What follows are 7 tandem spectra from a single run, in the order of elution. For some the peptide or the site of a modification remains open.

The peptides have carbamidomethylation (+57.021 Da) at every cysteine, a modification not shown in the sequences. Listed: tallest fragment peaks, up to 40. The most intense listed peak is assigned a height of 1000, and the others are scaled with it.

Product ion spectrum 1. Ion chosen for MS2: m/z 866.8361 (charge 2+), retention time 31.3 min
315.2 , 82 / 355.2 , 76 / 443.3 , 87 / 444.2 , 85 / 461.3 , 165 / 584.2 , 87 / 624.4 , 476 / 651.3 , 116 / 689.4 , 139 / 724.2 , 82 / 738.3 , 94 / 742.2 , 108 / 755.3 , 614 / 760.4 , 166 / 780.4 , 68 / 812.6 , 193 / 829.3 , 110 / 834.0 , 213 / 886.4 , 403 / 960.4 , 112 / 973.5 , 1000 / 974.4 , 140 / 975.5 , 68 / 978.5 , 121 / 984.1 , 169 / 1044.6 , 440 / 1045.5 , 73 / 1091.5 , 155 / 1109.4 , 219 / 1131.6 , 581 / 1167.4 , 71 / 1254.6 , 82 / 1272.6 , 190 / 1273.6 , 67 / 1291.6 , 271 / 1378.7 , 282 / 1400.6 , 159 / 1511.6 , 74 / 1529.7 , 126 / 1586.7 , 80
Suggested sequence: AD(-h2o)GESCSASMMYQEGK (0.75); ADGE(-h2o)SCSASMMYQEGK (0.15)
Localization is not certain.
Assignments (top candidate):
y4 461.3
y5 624.4
y6 755.3
y7 886.4
y8 973.5
y9 1044.6
y10 1131.6
y11 1291.6
y12 1378.7
b4 355.2
b7 689.4
b8 760.4
b10 978.5
b11 1109.4
b12 1272.6
b13 1400.6
b14 1529.7
b15 1586.7
y3-H2O 315.2
y4-H2O 443.3
y6-NH3 738.3
b6-H2O 584.2
b9-H2O 829.3
b10-H2O 960.4
b11-H2O 1091.5
b12-H2O 1254.6
b14-H2O 1511.6
y8 isotope 974.4
y9 isotope 1045.5

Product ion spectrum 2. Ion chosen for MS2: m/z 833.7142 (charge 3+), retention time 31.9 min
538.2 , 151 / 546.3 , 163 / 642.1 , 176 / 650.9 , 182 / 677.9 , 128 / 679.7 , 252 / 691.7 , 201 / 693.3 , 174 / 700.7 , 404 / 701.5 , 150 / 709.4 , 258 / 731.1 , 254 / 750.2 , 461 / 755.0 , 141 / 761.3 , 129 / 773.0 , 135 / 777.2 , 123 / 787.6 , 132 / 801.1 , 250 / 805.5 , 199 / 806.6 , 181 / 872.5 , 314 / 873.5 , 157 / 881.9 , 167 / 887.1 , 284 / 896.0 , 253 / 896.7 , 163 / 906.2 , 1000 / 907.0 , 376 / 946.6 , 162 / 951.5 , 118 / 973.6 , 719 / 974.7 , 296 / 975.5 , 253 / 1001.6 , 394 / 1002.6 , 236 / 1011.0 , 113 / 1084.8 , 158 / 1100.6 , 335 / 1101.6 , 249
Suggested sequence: EKT(-h2o)KEEYGHSEVVEYYCNPR (0.50); EKTKE(-h2o)EYGHSEVVEYYCNPR (0.20); E(-h2o)KTKEEYGHSEVVEYYCNPR (0.20)
Localization is not certain.
Assignments (top candidate):
y4 546.3
y5 709.4
y6 872.5
y7 1001.6
y8 1100.6
y12++ 777.2
y15++ 951.5
y16+++ 677.9
b11++ 650.9
b12++ 700.7
b13++ 750.2
b15++ 896.0
b11-H2O++ 642.1
y13++ or b14-H2O++ 805.5
y14++ or b15-H2O++ 887.1
y6 isotope 873.5
y7 isotope 1002.6
y8 isotope 1101.6

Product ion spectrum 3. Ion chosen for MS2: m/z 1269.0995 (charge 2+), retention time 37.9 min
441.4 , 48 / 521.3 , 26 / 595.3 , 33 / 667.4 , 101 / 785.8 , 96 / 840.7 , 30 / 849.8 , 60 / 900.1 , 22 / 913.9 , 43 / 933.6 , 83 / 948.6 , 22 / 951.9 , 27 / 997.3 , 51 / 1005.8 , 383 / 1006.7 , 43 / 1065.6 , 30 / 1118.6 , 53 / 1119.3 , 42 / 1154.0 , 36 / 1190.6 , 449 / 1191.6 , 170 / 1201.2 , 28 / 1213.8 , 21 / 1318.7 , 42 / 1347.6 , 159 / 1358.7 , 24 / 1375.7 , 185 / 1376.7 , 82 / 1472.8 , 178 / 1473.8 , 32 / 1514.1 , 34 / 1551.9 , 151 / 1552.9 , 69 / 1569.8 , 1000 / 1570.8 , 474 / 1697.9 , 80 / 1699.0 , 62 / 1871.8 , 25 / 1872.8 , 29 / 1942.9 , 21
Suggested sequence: not identified

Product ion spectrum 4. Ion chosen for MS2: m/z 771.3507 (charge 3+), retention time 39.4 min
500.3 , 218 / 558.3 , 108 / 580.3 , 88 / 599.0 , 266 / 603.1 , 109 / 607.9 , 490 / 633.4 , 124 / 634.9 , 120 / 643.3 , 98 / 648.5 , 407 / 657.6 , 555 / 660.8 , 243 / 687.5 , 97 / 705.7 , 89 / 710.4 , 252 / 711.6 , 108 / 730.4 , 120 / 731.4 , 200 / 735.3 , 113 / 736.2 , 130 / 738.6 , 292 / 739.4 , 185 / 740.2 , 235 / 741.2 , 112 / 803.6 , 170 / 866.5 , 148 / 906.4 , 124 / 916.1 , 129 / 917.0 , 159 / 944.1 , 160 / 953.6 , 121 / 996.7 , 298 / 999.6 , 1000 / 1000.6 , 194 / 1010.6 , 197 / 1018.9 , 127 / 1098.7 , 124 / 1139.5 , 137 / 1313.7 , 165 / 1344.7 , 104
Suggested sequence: HPYTGPSCSQVVPVCRPNPC (0.90)
Assignments:
y5 643.3
y6 803.6
y8 999.6
y8++ 500.3
y9 1098.7
b10++ 558.3
b11++ 607.9
b12 1313.7
b12++ 657.6
b18++ 1018.9
b12-H2O++ 648.5
y8 isotope 1000.6

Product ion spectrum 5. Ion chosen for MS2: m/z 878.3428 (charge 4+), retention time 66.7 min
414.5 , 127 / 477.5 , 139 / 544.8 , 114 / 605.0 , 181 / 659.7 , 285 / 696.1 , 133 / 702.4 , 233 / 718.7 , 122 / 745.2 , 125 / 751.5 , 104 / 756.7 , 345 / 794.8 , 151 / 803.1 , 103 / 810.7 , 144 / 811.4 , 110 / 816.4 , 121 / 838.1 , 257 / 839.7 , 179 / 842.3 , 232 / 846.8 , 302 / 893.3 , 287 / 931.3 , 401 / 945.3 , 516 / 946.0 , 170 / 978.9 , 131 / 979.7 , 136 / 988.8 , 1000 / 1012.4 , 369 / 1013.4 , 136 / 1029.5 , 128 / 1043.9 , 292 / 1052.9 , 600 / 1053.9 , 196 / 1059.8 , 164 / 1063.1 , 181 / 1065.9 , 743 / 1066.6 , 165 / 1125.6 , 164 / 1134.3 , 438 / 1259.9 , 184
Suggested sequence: (fo)-CQCDELCSYYQSCCTDYTAECKPQVTR (0.20); CQCDELCS(fo)YYQSCCTDYTAECKPQVTR (0.05)
Localization is not certain.
Assignments (top candidate):
y9++ 544.8
y15++ 945.3
y16++ 988.8
y16+++ 659.7
y17++ 1052.9
y17+++ 702.4
y18++ 1134.3
y18+++ 756.7
y21+++ 893.3
y24+++ 1012.4
b6-H2O 816.4

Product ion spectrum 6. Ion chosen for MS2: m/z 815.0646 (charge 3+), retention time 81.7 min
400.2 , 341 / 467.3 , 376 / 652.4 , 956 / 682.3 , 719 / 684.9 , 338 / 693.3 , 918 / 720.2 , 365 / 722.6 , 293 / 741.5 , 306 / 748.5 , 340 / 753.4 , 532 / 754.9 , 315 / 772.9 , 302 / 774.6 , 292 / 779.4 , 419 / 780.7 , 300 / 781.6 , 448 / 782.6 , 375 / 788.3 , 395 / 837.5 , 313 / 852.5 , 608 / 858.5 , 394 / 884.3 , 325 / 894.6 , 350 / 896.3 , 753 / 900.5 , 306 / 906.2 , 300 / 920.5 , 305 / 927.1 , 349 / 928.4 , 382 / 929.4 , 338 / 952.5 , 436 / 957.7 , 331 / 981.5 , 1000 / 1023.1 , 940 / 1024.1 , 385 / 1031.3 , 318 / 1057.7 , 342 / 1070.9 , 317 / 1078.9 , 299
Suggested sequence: (fo)-QGPVNLLSDPEQGVEVTGQYER (0.35); QGPVNLLS(fo)DPEQGVEVTGQYER (0.05)
Localization is not certain.
Assignments (top candidate):
y3 467.3
y5 652.4
y6 753.4
y7 852.5
y8 981.5
b8 837.5
b9 952.5
b13++ 682.3
a7 or b14-H2O++ 722.6

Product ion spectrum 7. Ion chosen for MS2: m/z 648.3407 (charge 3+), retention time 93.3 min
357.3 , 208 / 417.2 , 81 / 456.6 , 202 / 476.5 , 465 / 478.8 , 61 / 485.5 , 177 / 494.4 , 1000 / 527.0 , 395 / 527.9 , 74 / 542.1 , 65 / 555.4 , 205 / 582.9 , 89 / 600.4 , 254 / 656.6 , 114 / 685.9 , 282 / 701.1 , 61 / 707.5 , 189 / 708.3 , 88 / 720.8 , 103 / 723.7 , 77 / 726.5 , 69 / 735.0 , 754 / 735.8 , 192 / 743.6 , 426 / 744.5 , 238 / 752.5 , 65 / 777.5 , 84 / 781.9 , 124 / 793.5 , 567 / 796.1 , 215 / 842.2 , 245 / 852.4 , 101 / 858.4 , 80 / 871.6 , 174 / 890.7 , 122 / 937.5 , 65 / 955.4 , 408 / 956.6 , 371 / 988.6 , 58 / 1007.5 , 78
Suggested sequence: EVKKVEQDPGLLQ(deam)ESSR (0.85)
Assignments:
y8 890.7
y9++ 494.4
y15++ 858.4
b4 485.5
b3 or b6++ 357.3

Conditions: Species of origin: Homo sapiens. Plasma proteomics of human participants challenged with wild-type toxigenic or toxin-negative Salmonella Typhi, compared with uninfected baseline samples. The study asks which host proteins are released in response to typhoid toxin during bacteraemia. Sample details: material: blood plasma, immunodepleted of 14 abundant proteins. The peptides come from proteins digested with trypsin. MS/MS on LTQ Orbitrap Elite, fragmentation by CID. MS2 resolution: low (0.5 m/z tolerance).